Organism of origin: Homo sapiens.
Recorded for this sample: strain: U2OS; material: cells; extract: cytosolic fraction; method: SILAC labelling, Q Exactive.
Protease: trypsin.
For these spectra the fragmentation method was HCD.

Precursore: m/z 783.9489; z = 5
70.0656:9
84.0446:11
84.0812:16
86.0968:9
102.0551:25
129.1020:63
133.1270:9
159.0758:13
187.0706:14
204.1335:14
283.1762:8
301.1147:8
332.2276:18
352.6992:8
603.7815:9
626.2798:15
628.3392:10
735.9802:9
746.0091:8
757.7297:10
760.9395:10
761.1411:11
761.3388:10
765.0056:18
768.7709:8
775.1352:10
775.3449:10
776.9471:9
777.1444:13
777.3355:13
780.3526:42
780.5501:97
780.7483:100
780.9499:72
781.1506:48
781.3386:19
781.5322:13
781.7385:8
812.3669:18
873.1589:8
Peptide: DAENHEAQLKN(deam)GSLDSPGKQDTEEDEEEDEKDKGK (fair); else DAEN(deam)HEAQLKNGSLDSPGKQDTEEDEEEDEKDKGK (speculative); else DAENHEAQ(deam)LKNGSLDSPGKQDTEEDEEEDEKDKGK (speculative)
Source protein: Nuclear migration protein nudC (NUDC, Q9Y266)
Location: 124-158
Peak assignments (top candidate):
70.0656:9 [Imm-P]
84.0446:11 [Imm-E-H2O]
84.0812:16 [Imm-K-NH3]
86.0968:9 [Imm-L/I]
102.0551:25 [Imm-E]
129.1020:63 [y1-H2O]
133.1270:9 [?]
159.0758:13 [a2]
187.0706:14 [b2]
204.1335:14 [y2]
283.1762:8 [int PGK]
301.1147:8 [?]
332.2276:18 [y3]
352.6992:8 [y6++]
603.7815:9 [y10++]
626.2798:15 [b11++]
628.3392:10 [?]
735.9802:9 [y19+++]
746.0091:8 [b21+++]
757.7297:10 [?]
760.9395:10 [y34^5]
761.1411:11 [y34^5 M+1]
761.3388:10 [y34^5 M+2]
765.0056:18 [y20+++]
768.7709:8 [?]
775.1352:10 [?]
775.3449:10 [?]
776.9471:9 [?]
777.1444:13 [?]
777.3355:13 [?]
780.3526:42 [precursor-H2O^5]
780.5501:97 [precursor-NH3^5]
780.7483:100 [precursor-NH3^5 M+1]
780.9499:72 [precursor-NH3^5 M+2]
781.1506:48 [precursor-NH3^5 M+3]
781.3386:19 [y13-H2O++]
781.5322:13 [?]
781.7385:8 [?]
812.3669:18 [b15++]
873.1589:8 [?]